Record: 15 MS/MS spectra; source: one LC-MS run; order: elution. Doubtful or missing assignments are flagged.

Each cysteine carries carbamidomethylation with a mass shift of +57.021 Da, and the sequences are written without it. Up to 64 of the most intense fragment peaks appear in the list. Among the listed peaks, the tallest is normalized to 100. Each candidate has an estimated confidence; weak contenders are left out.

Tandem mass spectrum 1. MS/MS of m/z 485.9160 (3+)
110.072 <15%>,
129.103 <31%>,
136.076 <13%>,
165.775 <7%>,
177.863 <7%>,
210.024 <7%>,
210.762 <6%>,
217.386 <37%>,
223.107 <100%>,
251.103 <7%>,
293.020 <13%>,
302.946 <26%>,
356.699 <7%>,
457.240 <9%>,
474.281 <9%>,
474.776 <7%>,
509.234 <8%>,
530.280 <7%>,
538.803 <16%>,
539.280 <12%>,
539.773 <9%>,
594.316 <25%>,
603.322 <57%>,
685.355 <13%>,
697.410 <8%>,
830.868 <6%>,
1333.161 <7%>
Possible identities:
1. SYEEHLEKHRK (0.90)
Chemical formula: C63H98N20O20
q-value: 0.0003
From protein: Small ribosomal subunit protein uS15m (MRPS15, P82914)
Taxon: Homo sapiens
Ions assigned: {"y5": 697.410, "y7²⁺": 474.281, "y8²⁺": 538.803, "y9²⁺": 603.322, "b2": 251.103, "y1-H2O": 129.103, "y9-H2O²⁺": 594.316, "a2": 223.107, "int. EEHL": 509.234, "imm H": 110.072, "imm Y": 136.076}

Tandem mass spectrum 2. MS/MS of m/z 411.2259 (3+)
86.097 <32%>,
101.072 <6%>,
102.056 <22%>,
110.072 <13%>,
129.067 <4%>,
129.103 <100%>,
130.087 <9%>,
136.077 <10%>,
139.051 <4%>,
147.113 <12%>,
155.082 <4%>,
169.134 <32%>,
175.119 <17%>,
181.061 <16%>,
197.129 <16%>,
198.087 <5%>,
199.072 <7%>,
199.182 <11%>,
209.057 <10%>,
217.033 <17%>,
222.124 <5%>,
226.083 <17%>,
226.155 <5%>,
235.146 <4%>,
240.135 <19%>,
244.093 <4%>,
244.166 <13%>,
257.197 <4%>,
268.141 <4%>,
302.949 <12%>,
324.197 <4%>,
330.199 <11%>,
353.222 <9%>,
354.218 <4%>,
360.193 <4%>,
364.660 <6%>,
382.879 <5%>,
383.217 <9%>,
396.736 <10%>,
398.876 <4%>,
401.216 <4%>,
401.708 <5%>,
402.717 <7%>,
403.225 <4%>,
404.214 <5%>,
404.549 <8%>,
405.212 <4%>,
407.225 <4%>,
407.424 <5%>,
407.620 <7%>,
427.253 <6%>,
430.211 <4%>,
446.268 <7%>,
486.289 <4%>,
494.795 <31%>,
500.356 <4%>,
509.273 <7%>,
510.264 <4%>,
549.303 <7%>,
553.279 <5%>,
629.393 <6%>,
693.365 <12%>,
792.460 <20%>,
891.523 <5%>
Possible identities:
1. ENPVYEKKPK (0.99)
Chemical formula: C56H90N14O17
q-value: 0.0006
From protein: Large ribosomal subunit protein uL18 (RPL5, P46777)
Taxon: Homo sapiens
Ions assigned: {"y1": 147.113, "y2": 244.166, "y4": 500.356, "y5": 629.393, "y6": 792.460, "y6²⁺": 396.736, "y7": 891.523, "y7²⁺": 446.268, "y8²⁺": 494.795, "y8³⁺": 330.199, "b2": 244.093, "y1-H2O": 129.103, "y1-NH3": 130.087, "y2-H2O": 226.155, "b2-H2O": 226.083, "a1": 102.056, "int. PVY": 360.193, "int. YEKK": 549.303, "imm Y": 136.077}

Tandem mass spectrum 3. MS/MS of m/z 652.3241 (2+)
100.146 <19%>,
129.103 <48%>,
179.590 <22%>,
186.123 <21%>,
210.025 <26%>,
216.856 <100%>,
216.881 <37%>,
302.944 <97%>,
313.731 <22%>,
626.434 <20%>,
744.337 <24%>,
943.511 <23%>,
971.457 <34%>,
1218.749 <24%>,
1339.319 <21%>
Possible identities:
1. GKFNLEDTSHR (0.90)
Chemical formula: C55H86N18O19
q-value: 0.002
From protein: DBF4-type zinc finger-containing protein 2 (ZDBF2, Q9HCK1)
Taxon: Homo sapiens
Ions assigned: {"y6": 744.337, "y8": 971.457, "b2": 186.123}

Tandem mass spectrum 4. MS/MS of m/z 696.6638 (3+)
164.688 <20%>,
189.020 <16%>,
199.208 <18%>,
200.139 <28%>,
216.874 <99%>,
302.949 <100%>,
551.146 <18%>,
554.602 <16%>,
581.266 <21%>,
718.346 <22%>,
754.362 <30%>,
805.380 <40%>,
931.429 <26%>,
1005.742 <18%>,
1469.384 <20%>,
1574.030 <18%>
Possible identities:
1. NIHTDPKESNFSDVNTNR (0.60)
2. other (0.40)
Ions assigned: {"y6": 718.346, "y7": 805.380, "y13²⁺": 754.362, "b5": 581.266, "a2": 200.139}

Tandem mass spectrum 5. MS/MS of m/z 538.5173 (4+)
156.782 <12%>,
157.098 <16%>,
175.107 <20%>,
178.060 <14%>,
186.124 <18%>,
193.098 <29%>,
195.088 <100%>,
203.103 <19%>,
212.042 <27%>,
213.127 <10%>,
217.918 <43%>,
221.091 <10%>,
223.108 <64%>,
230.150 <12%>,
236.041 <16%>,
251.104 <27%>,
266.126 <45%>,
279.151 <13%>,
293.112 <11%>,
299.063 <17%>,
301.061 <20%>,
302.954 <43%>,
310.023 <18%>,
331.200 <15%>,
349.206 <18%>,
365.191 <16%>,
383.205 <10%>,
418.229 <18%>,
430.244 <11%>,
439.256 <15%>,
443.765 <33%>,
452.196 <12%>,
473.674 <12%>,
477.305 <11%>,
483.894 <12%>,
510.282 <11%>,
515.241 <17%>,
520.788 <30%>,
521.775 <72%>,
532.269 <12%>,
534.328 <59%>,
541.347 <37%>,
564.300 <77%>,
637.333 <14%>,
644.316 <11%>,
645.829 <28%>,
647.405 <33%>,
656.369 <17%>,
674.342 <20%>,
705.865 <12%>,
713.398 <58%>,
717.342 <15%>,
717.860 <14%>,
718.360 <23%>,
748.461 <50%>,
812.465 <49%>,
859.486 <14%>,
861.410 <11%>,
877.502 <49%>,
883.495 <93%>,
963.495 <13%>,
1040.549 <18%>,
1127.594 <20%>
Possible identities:
1. TTKSPSDSGYSYETIGKTTK (0.99)
Chemical formula: C92H147N23O36
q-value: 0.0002
From protein: Microtubule-associated protein 1B (MAP1B, P46821)
Taxon: Homo sapiens
Ions assigned: {"y3": 349.206, "y3²⁺": 175.107, "y4": 477.305, "y5": 534.328, "y6": 647.405, "y7": 748.461, "y8": 877.502, "y8²⁺": 439.256, "y9": 1040.549, "y9²⁺": 520.788, "y10": 1127.594, "y10²⁺": 564.300, "y11²⁺": 645.829, "y12²⁺": 674.342, "y13²⁺": 717.860, "b2": 203.103, "b3": 331.200, "b4": 418.229, "b7": 717.342, "b9": 861.410, "y2-H2O": 230.150, "y8-H2O": 859.486, "y8-H2O²⁺": 430.244, "b3-H2O²⁺": 157.098, "y13²⁺ iso1": 718.360}

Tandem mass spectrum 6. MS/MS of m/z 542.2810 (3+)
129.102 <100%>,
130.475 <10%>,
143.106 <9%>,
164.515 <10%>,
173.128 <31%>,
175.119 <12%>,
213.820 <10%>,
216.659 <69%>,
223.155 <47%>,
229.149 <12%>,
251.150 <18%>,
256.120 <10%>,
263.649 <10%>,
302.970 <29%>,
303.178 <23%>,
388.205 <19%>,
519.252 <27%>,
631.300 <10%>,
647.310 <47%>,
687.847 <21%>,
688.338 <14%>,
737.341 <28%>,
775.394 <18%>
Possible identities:
1. HIIEDEIKQSEQR (0.99)
Chemical formula: C68H113N21O25
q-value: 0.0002
From protein: Adenomatous polyposis coli protein (APC, P25054)
Taxon: Homo sapiens
Ions assigned: {"y1": 175.119, "y2": 303.178, "y4": 519.252, "y5": 647.310, "y6": 775.394, "y6²⁺": 388.205, "y10²⁺": 631.300, "y11²⁺": 687.847, "b2": 251.150, "b6": 737.341, "a2": 223.155}

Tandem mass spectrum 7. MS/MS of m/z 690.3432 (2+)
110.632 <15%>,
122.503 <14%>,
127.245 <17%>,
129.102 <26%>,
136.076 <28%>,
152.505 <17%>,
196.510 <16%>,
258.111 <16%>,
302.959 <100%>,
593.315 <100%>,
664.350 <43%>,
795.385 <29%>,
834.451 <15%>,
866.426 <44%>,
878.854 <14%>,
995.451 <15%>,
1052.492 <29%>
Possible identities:
1. LDVGEAMAPPSHR (0.90)
Chemical formula: C58H94N18O19S
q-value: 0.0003
From protein: Proline-, glutamic acid- and leucine-rich protein 1 (PELP1, Q8IZL8)
Taxon: Homo sapiens
Ions assigned: {"y5": 593.315, "y6": 664.350, "y7": 795.385, "y8": 866.426, "y10": 1052.492}

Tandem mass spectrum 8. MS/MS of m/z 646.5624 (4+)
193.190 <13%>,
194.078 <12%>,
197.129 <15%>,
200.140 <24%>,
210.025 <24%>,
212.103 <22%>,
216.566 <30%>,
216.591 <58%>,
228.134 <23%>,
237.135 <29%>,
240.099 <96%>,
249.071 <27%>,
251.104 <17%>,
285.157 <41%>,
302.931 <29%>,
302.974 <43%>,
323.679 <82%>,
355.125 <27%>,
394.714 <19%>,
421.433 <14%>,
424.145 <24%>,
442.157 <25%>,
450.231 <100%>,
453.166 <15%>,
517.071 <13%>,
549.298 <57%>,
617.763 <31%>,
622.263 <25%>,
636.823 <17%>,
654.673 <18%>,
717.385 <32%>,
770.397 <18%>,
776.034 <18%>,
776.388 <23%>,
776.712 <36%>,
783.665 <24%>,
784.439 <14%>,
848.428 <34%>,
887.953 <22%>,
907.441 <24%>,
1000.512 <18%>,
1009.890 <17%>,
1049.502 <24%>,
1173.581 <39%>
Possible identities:
1. EQDSYSVESEKKPEVMAPVSSTR (0.90)
Chemical formula: C108H175N29O42S
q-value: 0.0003
From protein: Histone acetyltransferase KAT6A (KAT6A, Q92794)
Taxon: Homo sapiens
Ions assigned: {"y4": 450.231, "y5": 549.298, "y6²⁺": 323.679, "y7": 717.385, "y8": 848.428, "y11": 1173.581, "y16²⁺": 887.953, "y21³⁺": 776.034, "b2-H2O": 240.099, "b3-H2O": 355.125, "b4-H2O": 442.157, "int. PV": 197.129, "int. SY": 251.104}

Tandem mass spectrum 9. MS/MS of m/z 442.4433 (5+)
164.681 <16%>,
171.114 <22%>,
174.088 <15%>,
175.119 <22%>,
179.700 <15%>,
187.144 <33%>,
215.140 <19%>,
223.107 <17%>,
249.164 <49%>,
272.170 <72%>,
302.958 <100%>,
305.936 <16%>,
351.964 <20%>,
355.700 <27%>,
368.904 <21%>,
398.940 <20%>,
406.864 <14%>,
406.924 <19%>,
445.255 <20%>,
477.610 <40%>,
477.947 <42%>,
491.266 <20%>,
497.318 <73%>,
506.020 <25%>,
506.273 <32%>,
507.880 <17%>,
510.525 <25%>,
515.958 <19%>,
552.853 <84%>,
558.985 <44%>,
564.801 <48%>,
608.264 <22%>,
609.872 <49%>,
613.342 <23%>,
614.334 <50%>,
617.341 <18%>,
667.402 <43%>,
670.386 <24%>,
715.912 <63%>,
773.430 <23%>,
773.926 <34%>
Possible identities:
1. GLNSYKDPDNPGRIALPKPR (0.90)
Chemical formula: C97H158N30O29
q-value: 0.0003
From protein: Histone acetyltransferase KAT6A (KAT6A, Q92794)
Taxon: Homo sapiens
Ions assigned: {"y1": 175.119, "y2": 272.170, "y4": 497.318, "y4²⁺": 249.164, "y10²⁺": 552.853, "y10³⁺": 368.904, "y11²⁺": 609.872, "y11³⁺": 406.924, "y12³⁺": 445.255, "y13²⁺": 715.912, "y13³⁺": 477.610, "y14²⁺": 773.430, "y14³⁺": 515.958, "b2": 171.114, "y13³⁺ iso1": 477.947, "y14²⁺ iso1": 773.926}

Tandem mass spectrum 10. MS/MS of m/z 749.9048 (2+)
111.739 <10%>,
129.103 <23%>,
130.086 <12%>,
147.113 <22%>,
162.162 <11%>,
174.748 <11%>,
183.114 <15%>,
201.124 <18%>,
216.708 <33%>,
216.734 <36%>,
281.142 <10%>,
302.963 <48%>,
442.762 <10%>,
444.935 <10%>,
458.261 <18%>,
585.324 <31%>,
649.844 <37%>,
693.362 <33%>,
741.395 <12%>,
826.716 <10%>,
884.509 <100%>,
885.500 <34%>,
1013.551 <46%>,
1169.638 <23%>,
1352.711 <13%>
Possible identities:
1. LSEGVEPWRGQLK (0.99)
Chemical formula: C67H107N19O20
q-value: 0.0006
From protein: Histone acetyltransferase KAT6A (KAT6A, Q92794)
Taxon: Homo sapiens
Ions assigned: {"y1": 147.113, "y7": 884.509, "y7²⁺": 442.762, "y8": 1013.551, "y10": 1169.638, "y10²⁺": 585.324, "y11²⁺": 649.844, "y12²⁺": 693.362, "b2": 201.124, "b12": 1352.711, "y1-H2O": 129.103, "y1-NH3": 130.086, "b2-H2O": 183.114, "p-NH3²⁺": 741.395}

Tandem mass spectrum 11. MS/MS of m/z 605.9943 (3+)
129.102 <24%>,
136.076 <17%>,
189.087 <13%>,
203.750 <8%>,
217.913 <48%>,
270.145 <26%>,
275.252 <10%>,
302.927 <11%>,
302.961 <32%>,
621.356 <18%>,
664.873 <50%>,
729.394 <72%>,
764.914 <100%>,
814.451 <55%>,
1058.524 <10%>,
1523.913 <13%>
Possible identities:
1. STVAESVSQQILRQNR (0.90)
Chemical formula: C74H130N26O27
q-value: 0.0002
From protein: Active regulator of SIRT1 (RPS19BP1, Q86WX3)
Taxon: Homo sapiens
Ions assigned: {"y10²⁺": 621.356, "y11²⁺": 664.873, "y12²⁺": 729.394, "y13²⁺": 764.914, "y14²⁺": 814.451, "b2": 189.087, "b3-H2O": 270.145}

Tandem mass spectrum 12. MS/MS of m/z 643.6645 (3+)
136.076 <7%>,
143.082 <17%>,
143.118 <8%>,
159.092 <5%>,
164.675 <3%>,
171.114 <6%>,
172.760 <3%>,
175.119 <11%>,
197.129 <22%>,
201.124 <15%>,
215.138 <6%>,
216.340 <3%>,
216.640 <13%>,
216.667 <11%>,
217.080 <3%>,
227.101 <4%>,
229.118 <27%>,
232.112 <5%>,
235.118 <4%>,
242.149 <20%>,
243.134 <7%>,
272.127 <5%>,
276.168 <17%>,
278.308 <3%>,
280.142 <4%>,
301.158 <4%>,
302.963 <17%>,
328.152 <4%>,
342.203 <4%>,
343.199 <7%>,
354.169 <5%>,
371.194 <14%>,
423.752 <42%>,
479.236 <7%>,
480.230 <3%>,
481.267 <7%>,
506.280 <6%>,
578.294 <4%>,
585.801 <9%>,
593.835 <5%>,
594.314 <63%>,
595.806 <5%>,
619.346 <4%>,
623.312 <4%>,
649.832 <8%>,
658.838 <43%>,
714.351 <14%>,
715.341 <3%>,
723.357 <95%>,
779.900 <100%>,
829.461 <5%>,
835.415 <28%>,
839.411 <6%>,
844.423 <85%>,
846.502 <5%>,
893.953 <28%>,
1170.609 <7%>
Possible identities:
1. AAVELEEPEDARIMLSR (0.99)
Chemical formula: C81H137N23O29S
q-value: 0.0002
From protein: Pre-mRNA-processing factor 6 (PRPF6, O94906)
Taxon: Homo sapiens
Ions assigned: {"y1": 175.119, "y4": 506.280, "y7": 846.502, "y7²⁺": 423.752, "y8²⁺": 481.267, "y10²⁺": 594.314, "y11²⁺": 658.838, "y12²⁺": 723.357, "y13²⁺": 779.900, "y14²⁺": 844.423, "y15²⁺": 893.953, "b2": 143.082, "b3": 242.149, "b4": 371.194, "b8": 839.411, "y7-NH3": 829.461, "y10-NH3": 1170.609, "y10-NH3²⁺": 585.801, "y11-H2O²⁺": 649.832, "y12-H2O²⁺": 714.351, "y14-H2O²⁺": 835.415, "a4": 343.199, "int. AV-CO": 143.118, "int. AV": 171.114, "int. LS": 201.124, "int. EL-CO": 215.138, "int. EP": 227.101, "int. VE": 229.118, "int. EL": 243.134, "int. VEL": 342.203}

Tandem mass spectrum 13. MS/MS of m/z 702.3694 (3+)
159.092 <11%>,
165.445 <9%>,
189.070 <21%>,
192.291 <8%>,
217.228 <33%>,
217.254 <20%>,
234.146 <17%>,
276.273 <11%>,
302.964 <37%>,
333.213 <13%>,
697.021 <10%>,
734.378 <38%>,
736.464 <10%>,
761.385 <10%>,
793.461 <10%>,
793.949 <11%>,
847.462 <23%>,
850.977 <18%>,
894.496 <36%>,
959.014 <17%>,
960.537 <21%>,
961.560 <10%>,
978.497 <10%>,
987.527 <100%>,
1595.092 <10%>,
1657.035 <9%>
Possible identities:
1. MGESDDSILRLAKADGIVSK (0.90)
Chemical formula: C88H153N25O32S
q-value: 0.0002
From protein: Small ribosomal subunit protein eS21 (RPS21, P63220)
Taxon: Homo sapiens
Ions assigned: {"y2": 234.146, "y3": 333.213, "y15²⁺": 793.461, "y16²⁺": 850.977, "y17²⁺": 894.496, "y18²⁺": 959.014, "y19²⁺": 987.527, "b2": 189.070}

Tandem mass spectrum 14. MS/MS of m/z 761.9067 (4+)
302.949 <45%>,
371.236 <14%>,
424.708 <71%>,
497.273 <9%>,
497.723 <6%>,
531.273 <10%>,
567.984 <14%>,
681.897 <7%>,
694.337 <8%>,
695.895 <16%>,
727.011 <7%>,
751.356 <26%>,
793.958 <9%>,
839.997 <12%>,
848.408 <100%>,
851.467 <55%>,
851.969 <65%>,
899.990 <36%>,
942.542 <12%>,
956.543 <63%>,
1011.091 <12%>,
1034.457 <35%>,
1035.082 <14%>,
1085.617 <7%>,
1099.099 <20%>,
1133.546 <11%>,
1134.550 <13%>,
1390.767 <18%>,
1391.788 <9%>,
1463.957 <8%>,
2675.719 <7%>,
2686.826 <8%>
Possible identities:
1. RKPDGTTTLGLLHPVDPIVGEPGYCPVR (0.90)
Chemical formula: C135H218N38O40S
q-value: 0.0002
From protein: Bromodomain-containing protein 7 (BRD7, Q9NPI1)
Taxon: Homo sapiens
Ions assigned: {"y3": 371.236, "y4": 531.273, "y5": 694.337, "y6": 751.356, "y7": 848.408, "y7²⁺": 424.708, "y9": 1034.457, "y10": 1133.546, "b13": 1390.767, "b13²⁺": 695.895, "b15²⁺": 793.958, "b16²⁺": 851.467, "b16³⁺": 567.984, "b17²⁺": 899.990, "b18²⁺": 956.543, "b21²⁺": 1099.099, "b16²⁺ iso1": 851.969, "y10 iso1": 1134.550}

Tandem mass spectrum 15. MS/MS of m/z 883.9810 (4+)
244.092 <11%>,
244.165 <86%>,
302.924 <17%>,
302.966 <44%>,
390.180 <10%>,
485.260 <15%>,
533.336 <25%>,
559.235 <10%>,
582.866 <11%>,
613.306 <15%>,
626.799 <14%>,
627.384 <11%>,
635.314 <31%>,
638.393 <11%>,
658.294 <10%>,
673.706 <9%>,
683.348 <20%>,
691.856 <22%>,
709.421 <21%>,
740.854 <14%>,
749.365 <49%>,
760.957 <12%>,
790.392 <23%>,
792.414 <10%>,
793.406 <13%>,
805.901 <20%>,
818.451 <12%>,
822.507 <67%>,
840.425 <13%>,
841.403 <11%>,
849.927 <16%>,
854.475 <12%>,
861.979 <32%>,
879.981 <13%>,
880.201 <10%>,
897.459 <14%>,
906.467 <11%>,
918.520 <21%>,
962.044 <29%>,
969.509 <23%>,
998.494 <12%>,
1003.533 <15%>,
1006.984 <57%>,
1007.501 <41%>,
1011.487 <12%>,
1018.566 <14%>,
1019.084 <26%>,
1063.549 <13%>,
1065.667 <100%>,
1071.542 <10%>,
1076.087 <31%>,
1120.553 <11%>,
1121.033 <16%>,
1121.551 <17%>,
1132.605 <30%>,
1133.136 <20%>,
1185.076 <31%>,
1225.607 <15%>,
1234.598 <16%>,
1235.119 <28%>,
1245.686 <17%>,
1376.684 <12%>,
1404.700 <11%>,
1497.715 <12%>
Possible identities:
1. GGNLRDKLDGNELDLSLSDLNEVPVKELAALPK (0.90)
Chemical formula: C153H258N42O53
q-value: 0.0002
From protein: Leucine-rich repeat-containing protein 59 (LRRC59, Q96AG4)
Taxon: Homo sapiens
Ions assigned: {"y2": 244.165, "y10": 1065.667, "y10²⁺": 533.336, "y11²⁺": 582.866, "y14²⁺": 760.957, "y16²⁺": 861.979, "y17²⁺": 918.520, "y18²⁺": 962.044, "y19²⁺": 1018.566, "y20²⁺": 1076.087, "b6": 613.306, "b8": 854.475, "b9": 969.509, "b9²⁺": 485.260, "b12²⁺": 635.314, "b13²⁺": 691.856, "b14": 1497.715, "b14²⁺": 749.365, "b15²⁺": 805.901, "b19²⁺": 1006.984, "b20²⁺": 1063.549, "b21²⁺": 1120.553, "b22²⁺": 1185.076, "b22³⁺": 790.392, "b23²⁺": 1234.598, "y12-H2O²⁺": 638.393, "y23-NH3²⁺": 1245.686, "b12-NH3²⁺": 626.799, "b13-NH3²⁺": 683.348, "b14-NH3²⁺": 740.854, "b16-H2O²⁺": 840.425, "b17-NH3²⁺": 897.459, "b19-NH3²⁺": 998.494, "b23-H2O²⁺": 1225.607, "int. NE": 244.092}

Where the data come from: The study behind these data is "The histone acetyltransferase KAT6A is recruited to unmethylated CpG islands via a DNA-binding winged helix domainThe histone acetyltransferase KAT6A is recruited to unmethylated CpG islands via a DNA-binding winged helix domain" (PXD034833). Biological source: Homo sapiens. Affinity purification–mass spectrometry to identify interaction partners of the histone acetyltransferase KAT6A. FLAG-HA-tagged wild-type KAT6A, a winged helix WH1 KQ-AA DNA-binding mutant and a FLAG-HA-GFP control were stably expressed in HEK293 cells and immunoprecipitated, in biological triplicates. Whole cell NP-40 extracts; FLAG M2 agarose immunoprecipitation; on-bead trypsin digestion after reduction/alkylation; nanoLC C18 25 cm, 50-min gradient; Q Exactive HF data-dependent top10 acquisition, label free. Recorded for this sample: strain: HEK293; material: cells; extract: FLAG immunoprecipitation. Enzyme used for proteolysis: trypsin. The instrument in this experiment was Q Exactive HF; ions were fragmented by HCD.